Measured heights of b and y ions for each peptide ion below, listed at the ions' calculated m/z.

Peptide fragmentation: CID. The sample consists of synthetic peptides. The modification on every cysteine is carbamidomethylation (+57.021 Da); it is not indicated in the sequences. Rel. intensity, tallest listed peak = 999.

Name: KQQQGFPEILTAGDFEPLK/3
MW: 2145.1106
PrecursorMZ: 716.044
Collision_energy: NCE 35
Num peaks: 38
257.143 13 b4++
257.161 13 b2+
357.250 165 y3+
359.188 3 b6++
385.219 18 b3+
403.208 5 y7++
472.235 12 b8++
486.292 139 y4+
489.251 14 y9++
513.278 10 b4+
528.777 122 b9++
570.299 24 b5+
585.319 343 b10++
602.335 23 y11++
633.361 59 y5+
635.843 373 b11++
666.856 28 y12++
671.362 457 b12++
699.872 159 b13++
717.368 21 b6+
748.388 171 y6+
757.386 105 b14++
805.409 999 y7+
814.421 12 b7+
817.427 11 y15++
830.920 304 b15++
876.446 284 y8+
881.457 13 y16++
895.441 611 b16++
943.463 69 b8+
977.494 266 y9+
1000.510 241 b18++
1009.515 5 y18++
1056.547 65 b9+
1090.578 83 y10+
1169.631 24 b10+
1203.662 14 y11+
1429.757 7 y13+

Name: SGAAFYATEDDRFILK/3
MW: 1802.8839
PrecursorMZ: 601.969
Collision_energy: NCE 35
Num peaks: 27
187.144 1 y3++
216.098 83 b3+
260.197 8 y2+
287.135 65 b4+
338.729 8 y5++
373.281 1 y3+
396.242 19 y6++
434.203 59 b5+
518.277 28 y8++
597.267 1 b6+
642.778 4 b12++
668.304 4 b7+
676.450 13 y5+
685.851 556 y11++
759.385 999 y12++
769.352 7 b8+
772.854 15 b14++
791.477 6 y6+
794.904 862 y13++
829.396 9 b15++
830.422 456 y14++
858.933 122 y15++
898.394 2 b9+
906.504 1 y7+
1013.421 4 b10+
1035.547 6 y8+
1128.448 1 b11+

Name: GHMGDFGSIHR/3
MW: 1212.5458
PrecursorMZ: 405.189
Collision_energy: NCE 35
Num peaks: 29
156.593 33 y2++
175.119 88 y1+
195.088 310 b2+
213.135 80 y3++
256.651 109 y4++
285.161 157 y5++
312.178 315 y2+
323.126 38 b6++
326.128 115 b3+
351.637 51 b7++
358.696 999 y6++
383.150 38 b4+
395.153 127 b8++
416.209 32 y7++
425.262 172 y3+
444.720 291 y8++
451.695 21 b9++
498.177 467 b5+
510.240 928 y9++
512.294 178 y4+
520.224 54 b10++
569.315 132 y5+
645.245 63 b6+
702.266 69 b7+
716.384 26 y6+
789.298 65 b8+
831.411 5 y7+
888.432 8 y8+
902.383 10 b9+

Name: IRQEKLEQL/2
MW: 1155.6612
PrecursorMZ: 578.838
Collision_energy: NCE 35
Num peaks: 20
260.160 168 y2+
270.192 120 b2+
328.198 19 b5++
380.216 3 y6++
384.740 81 b6++
389.203 57 y3+
398.251 71 b3+
449.261 162 b7++
502.287 67 y4+
513.291 633 b8++
522.296 999 y8++
527.294 395 b4+
630.382 113 y5+
655.389 509 b5+
759.425 20 y6+
768.473 437 b6+
887.483 65 y7+
897.515 844 b7+
1025.574 10 b8+
1043.584 4 y8+

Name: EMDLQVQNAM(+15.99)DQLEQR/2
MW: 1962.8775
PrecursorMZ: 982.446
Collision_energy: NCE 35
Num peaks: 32
303.178 147 y2+
376.117 43 b3+
432.220 337 y3+
489.201 46 b4+
545.304 279 y4+
560.756 16 y9++
617.260 129 b5+
624.786 28 y10++
673.363 228 y5+
674.320 81 y11++
716.328 329 b6+
738.349 161 y12++
788.390 377 y6+
794.891 255 y13++
844.387 221 b7+
852.404 119 y14++
935.425 419 y7+
958.430 100 b8+
1006.462 456 y8+
1029.467 102 b9+
1120.505 843 y9+
1176.502 85 b10+
1248.564 999 y10+
1291.529 91 b11+
1347.632 689 y11+
1419.588 80 b12+
1475.691 150 y12+
1532.672 170 b13+
1588.775 11 y13+
1661.715 103 b14+
1703.802 8 y14+
1789.773 71 b15+

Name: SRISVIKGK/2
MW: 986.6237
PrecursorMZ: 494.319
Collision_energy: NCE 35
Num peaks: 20
147.113 75 y1+
204.134 299 y2+
244.140 145 b2+
272.166 6 b5++
272.694 2 y5++
316.211 2 y6++
332.229 139 y3+
357.224 10 b3+
392.756 12 b7++
421.266 273 b8++
444.257 41 b4+
445.313 95 y4+
543.325 155 b5+
544.382 56 y5+
631.414 24 y6+
656.409 614 b6+
744.498 136 y7+
784.504 999 b7+
841.525 389 b8+
900.599 3 y8+

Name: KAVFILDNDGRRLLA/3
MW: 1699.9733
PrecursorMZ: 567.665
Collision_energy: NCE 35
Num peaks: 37
200.139 11 b2+
203.139 1 y2+
280.184 1 b5++
299.208 21 b3+
314.716 1 y5++
316.223 2 y3+
343.227 342 y6++
394.239 1 b7++
400.741 15 y7++
446.276 17 b4+
451.261 1 b8++
457.762 276 y8++
472.324 6 y4+
508.774 11 b9++
515.275 46 y9++
559.360 27 b5+
571.817 23 y10++
615.336 3 b11++
628.359 131 y11++
628.425 131 y5+
672.444 13 b6+
685.447 29 y6+
693.386 13 b12++
701.894 614 y12++
749.928 3 b13++
751.428 485 y13++
786.946 684 y14++
787.471 999 b7+
800.474 5 y7+
806.470 3 b14++
901.514 2 b8+
914.517 10 y8+
1016.541 51 b9+
1029.544 1 y9+
1073.563 1 b10+
1142.628 1 y10+
1385.765 1 b12+

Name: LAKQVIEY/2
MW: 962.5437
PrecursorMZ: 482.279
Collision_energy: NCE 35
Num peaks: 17
182.081 450 y1+
185.128 87 b2+
221.145 1 b4++
270.679 2 b5++
311.124 250 y2+
313.223 88 b3+
327.221 31 b6++
391.742 437 b7++
424.208 198 y3+
441.282 40 b4+
523.276 55 y4+
540.350 321 b5+
651.335 84 y5+
653.434 999 b6+
779.430 306 y6+
782.477 948 b7+
850.467 58 y7+

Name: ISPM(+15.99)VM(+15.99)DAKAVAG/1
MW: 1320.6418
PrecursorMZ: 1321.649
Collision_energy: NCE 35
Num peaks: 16
445.212 22 b4+
445.277 22 y5+
516.314 38 y6+
544.280 14 b5+
631.341 20 y7+
691.315 39 b6+
778.376 18 y8+
806.342 60 b7+
877.379 217 b8+
877.445 217 y9+
1005.474 151 b9+
1076.511 283 b10+
1121.533 240 y11+
1175.580 999 b11+
1208.565 2 y12+
1246.617 533 b12+

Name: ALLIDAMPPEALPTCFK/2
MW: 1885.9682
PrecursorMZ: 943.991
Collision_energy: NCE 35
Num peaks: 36
294.181 2 y2+
298.213 7 b3+
411.297 8 b4+
454.212 5 y3+
483.242 1 y8++
526.324 29 b5+
555.260 3 y4+
580.294 17 y10++
597.361 58 b6+
645.815 1 y11++
652.312 183 y5+
681.333 1 y12++
728.401 281 b7+
738.847 1 y13++
765.396 35 y6+
795.389 16 y14++
825.454 13 b8+
836.433 17 y7+
851.931 11 y15++
908.473 1 y16++
922.507 3 b9+
965.476 4 y8+
1051.549 9 b10+
1062.529 28 y9+
1122.586 32 b11+
1159.582 999 y10+
1235.670 109 b12+
1290.622 72 y11+
1332.723 1 b13+
1361.659 19 y12+
1433.771 2 b14+
1476.686 30 y13+
1589.770 3 y14+
1593.802 7 b15+
1702.854 1 y15+
1740.870 3 b16+

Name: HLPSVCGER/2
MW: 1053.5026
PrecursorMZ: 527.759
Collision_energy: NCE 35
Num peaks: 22
175.119 3 y1+
251.150 374 b2+
261.110 1 y4++
304.162 4 y2+
347.671 1 b6++
348.203 1 b3+
354.161 1 y6++
361.183 3 y3+
376.181 1 b7++
402.687 16 y7++
435.235 3 b4+
440.703 2 b8++
459.229 38 y8++
521.214 9 y4+
534.303 1 b5+
620.282 4 y5+
694.334 2 b6+
707.314 7 y6+
751.356 2 b7+
804.367 999 y7+
880.398 6 b8+
917.451 22 y8+

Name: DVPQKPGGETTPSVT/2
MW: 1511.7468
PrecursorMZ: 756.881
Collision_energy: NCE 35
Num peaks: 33
215.103 1 b2+
219.134 1 y2+
306.166 1 y3+
312.155 1 b3+
403.219 71 y4+
440.214 9 b4+
504.266 10 y5+
505.251 2 b10++
537.277 1 y11++
555.775 1 b11++
568.309 14 b5+
601.307 1 y12++
604.301 2 b12++
605.314 7 y6+
647.817 8 b13++
649.833 999 y13++
665.362 3 b6+
697.352 151 b14++
699.367 28 y14++
722.383 3 b7+
734.357 4 y7+
779.405 1 b8+
791.378 1 y8+
848.400 2 y9+
908.447 8 b9+
945.452 91 y10+
1009.495 15 b10+
1073.547 23 y11+
1110.543 109 b11+
1201.606 2 y12+
1207.595 1 b12+
1294.627 5 b13+
1298.659 17 y13+

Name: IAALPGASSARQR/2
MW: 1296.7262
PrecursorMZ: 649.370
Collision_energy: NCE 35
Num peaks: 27
185.128 93 b2+
256.166 620 b3+
303.178 516 y2+
369.250 102 b4+
459.279 92 y3+
465.249 635 y9++
498.285 49 b11++
521.791 256 y10++
523.324 50 b6+
530.316 80 y4+
557.310 346 y11++
562.315 137 b12++
592.828 322 y12++
594.361 113 b7+
617.348 429 y5+
681.393 13 b8+
704.380 98 y6+
768.425 6 b9+
775.417 51 y7+
832.438 89 y8+
839.462 118 b10+
929.491 999 y9+
995.563 113 b11+
1042.575 19 y10+
1113.612 27 y11+
1123.622 203 b12+
1184.649 5 y12+